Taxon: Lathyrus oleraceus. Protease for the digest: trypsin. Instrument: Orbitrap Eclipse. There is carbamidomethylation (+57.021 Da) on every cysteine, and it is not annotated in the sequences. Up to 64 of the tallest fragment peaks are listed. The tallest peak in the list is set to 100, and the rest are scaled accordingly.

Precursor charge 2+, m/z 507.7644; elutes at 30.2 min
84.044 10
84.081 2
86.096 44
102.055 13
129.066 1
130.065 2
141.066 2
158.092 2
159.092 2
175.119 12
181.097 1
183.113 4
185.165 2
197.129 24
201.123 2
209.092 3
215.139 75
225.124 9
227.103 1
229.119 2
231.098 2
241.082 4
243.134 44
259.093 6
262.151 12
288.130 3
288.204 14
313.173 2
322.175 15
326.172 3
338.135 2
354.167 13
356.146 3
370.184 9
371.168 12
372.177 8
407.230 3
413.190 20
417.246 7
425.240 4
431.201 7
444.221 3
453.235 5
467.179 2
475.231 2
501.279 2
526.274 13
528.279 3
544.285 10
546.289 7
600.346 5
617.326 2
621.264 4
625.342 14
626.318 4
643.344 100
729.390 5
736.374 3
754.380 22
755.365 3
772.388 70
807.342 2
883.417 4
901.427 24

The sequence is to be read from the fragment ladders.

Precursor at m/z 507.7644 and 2+, hence neutral mass 1013.514 Da.

y series read C-terminus first; origin at water plus a proton (19.018):
y1 175.119: +156.101 = R
y3 417.246: +242.127 = a gap, perhaps E + L/I, or K + N
y4 546.289: +129.043 = E
y5 643.344: +97.055 = P
y6 772.388: +129.044 = E
y7 901.427: +129.039 = a gap consistent with E
From the last y ion to the whole peptide (MH+): 113.09 = L/I

b ions read from the N-terminal end; the starting point is a proton (1.007):
b2 243.134: +242.127 = a gap, perhaps E + L/I, or K + N
b3 372.177: +129.043 = E

Result: L[129.039]EPE[242.127]R, incomplete where a mass is shown. Read L as L or I.

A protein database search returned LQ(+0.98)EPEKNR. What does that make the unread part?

- Q(+0.98): calculated 129.043, observed 129.039
- KN: calculated 242.138, observed 242.127
Total: 1013.514 Da calculated, 1013.514 Da from the precursor.

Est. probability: 0.99
Peak assignments: Imm-E-H2O (84.044); Imm-K-NH3 (84.081); Imm-L/I (86.096); Imm-E (102.055); y1-NH3+ (158.092); y1+ (175.119); a2+ (215.139); b2-H2O+ (225.124); b2+ (243.134); y5-H2O++ (313.173); y5++ (322.175); b3-H2O+ (354.167); b3+ (372.177); y3+ (417.246); y4-H2O+ (528.279); y4+ (546.289); y5-H2O+ (625.342); y5-NH3+ (626.318); y5+ (643.344); y6-H2O+ (754.380); y6-NH3+ (755.365); y6+ (772.388); y7-H2O+ (883.417); y7+ (901.427)